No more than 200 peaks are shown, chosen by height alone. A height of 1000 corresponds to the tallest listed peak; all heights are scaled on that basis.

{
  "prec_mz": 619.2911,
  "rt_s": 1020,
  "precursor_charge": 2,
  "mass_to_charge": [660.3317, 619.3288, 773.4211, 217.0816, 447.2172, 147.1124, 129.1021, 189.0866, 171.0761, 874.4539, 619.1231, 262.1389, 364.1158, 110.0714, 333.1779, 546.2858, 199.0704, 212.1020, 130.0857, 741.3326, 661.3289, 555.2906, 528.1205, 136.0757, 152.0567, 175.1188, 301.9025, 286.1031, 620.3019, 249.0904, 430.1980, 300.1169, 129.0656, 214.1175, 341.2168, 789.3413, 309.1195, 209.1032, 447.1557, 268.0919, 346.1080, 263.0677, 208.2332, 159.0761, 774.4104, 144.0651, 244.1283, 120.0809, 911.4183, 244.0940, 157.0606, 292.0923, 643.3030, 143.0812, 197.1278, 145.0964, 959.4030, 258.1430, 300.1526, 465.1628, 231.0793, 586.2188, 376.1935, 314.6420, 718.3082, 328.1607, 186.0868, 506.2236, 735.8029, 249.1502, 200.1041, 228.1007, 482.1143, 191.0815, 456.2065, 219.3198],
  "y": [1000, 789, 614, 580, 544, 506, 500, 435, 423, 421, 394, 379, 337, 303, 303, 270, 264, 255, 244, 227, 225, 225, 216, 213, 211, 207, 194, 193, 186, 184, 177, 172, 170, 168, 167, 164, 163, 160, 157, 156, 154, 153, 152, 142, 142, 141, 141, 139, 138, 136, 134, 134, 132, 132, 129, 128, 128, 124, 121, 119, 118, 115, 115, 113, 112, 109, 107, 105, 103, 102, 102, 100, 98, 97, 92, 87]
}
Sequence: TDM(ox)TINVNADK
P(correct): 0.99
Formula: C49H84N14O21S
Monoisotopic mass: 1236.5656 Da
Share of listed intensity explained: 50%
Cleavages seen: 9 of 10
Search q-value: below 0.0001
Precursor neutral mass: 1236.568 Da
Order taken from the database: T1-D2
What each peak is: 129.10 (y1-18), 130.09 (y1-17), 147.11 (y1), 186.09 (int NA), 189.09 (a2), 199.07 (b2-18), 214.12 (int NV), 217.08 (b2), 231.08 (int M(ox)T-18), 244.13 (y2-18), 249.09 (int M(ox)T), 262.14 (y2), 263.07 (int DM(ox)), 300.12 (b3-64), 328.16 (int NVN), 333.18 (y3), 346.11 (b3-18), 364.12 (b3), 447.16 (b4-18), 447.22 (y4), 465.16 (b4), 546.29 (y5), 643.30 (y6-17), 660.33 (y6), 661.33 (y6 13C), 773.42 (y7), 874.45 (y8), 959.40 (b9-17)

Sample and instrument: Proteolytic enzyme: trypsin. Spectra were recorded on Q Exactive using HCD fragmentation.